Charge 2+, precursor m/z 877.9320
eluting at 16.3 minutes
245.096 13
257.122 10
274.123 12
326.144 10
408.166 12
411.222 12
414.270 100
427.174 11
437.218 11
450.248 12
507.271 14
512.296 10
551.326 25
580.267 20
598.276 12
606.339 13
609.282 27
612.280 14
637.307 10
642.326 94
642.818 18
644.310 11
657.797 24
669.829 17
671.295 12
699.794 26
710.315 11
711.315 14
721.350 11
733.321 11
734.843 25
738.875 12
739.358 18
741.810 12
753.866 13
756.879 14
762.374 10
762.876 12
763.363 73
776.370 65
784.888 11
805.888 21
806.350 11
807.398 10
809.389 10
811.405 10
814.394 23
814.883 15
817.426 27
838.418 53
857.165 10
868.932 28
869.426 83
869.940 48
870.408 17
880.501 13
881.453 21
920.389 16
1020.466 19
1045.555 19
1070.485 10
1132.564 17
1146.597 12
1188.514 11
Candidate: WGEVHTVEHEHPLGK, high
Molecular formula: C79H115N23O23; Calculated mass: 1753.8536 Da; Error: -2.4 ppm; Explained intensity: 38%; Measured neutral mass: 1753.849 Da; Residues whose order the peaks leave open: G2-V4, H9-E10, P12-L13, G14-K15
Peak annotations:
y4 414.270
y5 551.326
b5 609.282
y11++ 642.326
b11++ 671.295
b6 710.315
b13++ 776.370
y14++ 784.888
b7 809.389
y7 817.426
precursor-H2O++ 868.932
precursor-NH3++ 869.426
y9 1045.555
y10 1146.597

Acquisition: The analysed material came from Flavobacterium sp. F52. Sample details: strain: DSM2064 (UW101); material: whole cells; medium: minimal A medium with xyloglucan. Digestion was done with trypsin. The peptides were measured on Orbitrap Fusion.